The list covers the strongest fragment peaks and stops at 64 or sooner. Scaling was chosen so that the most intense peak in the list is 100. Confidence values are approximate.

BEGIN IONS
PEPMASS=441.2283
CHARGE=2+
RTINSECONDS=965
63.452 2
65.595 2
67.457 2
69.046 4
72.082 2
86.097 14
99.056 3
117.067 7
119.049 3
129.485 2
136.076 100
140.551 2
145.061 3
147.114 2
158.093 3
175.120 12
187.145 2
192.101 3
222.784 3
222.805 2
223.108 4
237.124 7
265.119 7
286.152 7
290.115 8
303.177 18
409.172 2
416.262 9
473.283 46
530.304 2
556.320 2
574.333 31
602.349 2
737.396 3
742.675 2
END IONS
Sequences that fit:
* GSYTGIGAR, firm, 99%
Mods: none | Formula: C37H60N12O13 | Calculated monoisotopic mass: 880.4403 Da | Precursor error: +2.0 ppm | Explained intensity: 87% | Backbone bonds with an ion: 6 of 8 | Protein: Mitochondrial phosphate carrier protein (SMACR_04143, A0A8S8ZS97) | Order taken from the database: G1-S2, G7-A8
Explained peaks:
mz,ion
136.076,imm(Y)
473.283,y5
574.333,y6
303.177,y3
86.097,imm(L/I)
175.120,y1
416.262,y4
290.115,b3-H2O
237.124,internal-YT-CO
265.119,internal-YT
117.067,a2
286.152,y3-NH3
158.093,y1-NH3
737.396,y7
145.061,b2
409.172,b4
556.320,y6-H2O

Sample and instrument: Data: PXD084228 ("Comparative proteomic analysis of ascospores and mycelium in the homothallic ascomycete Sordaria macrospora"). This one is from Sordaria macrospora. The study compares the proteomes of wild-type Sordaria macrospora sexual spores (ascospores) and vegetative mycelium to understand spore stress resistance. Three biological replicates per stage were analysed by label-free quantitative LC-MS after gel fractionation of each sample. Conditions of this sample: genotype: wild type; medium: SWG medium. enzyme=trypsin. The spectra come from Q Exactive HF, and fragmentation was by HCD.